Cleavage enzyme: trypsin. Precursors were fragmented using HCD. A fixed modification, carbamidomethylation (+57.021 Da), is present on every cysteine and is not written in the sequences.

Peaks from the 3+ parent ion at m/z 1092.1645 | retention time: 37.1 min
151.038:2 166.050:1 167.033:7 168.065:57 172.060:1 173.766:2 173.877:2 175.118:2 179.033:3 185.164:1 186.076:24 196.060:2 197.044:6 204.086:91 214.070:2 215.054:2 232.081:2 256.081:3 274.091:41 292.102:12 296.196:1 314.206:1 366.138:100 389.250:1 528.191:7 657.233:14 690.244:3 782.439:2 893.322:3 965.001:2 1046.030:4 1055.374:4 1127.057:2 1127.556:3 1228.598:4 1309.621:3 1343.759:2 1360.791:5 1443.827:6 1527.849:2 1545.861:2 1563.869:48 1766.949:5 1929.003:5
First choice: VITVQVAN[Glycan:HexNAc4Hex5NeuAc1]FTLR [fairly confident, 90%]
PTMs: an N-glycan of composition HexNAc4Hex5NeuAc1 on N8; Molecular formula: C135H224N22O70; Calculated mass: 3273.4645 Da; Precursor error: +2.2 ppm; Explained intensity: 87%; Backbone bonds with an ion: 3 of 11; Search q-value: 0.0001; Order not fixed by the main ion series: V1-T3, V4-F9, T10-L11
Ion assignments: 168.065 (ox HexNAc-2H2O); 175.118 (y1); 185.164 (a2); 186.076 (ox HexNAc-H2O); 204.086 (ox HexNAc); 274.091 (ox NeuAc-H2O); 292.102 (ox NeuAc); 296.196 (b3-18); 314.206 (b3); 366.138 (ox HexHexNAc); 389.250 (y3); 528.191 (ox Hex2HexNAc); 657.233 (ox HexHexNAcNeuAc); 782.439 (Y1^2); 965.001 (Y3^2); 1046.030 (Y4^2); 1127.057 (Y5^2); 1127.556 (Y5^2 iso1); 1360.791 (Y0); 1563.869 (Y1); 1766.949 (Y2); 1929.003 (Y3)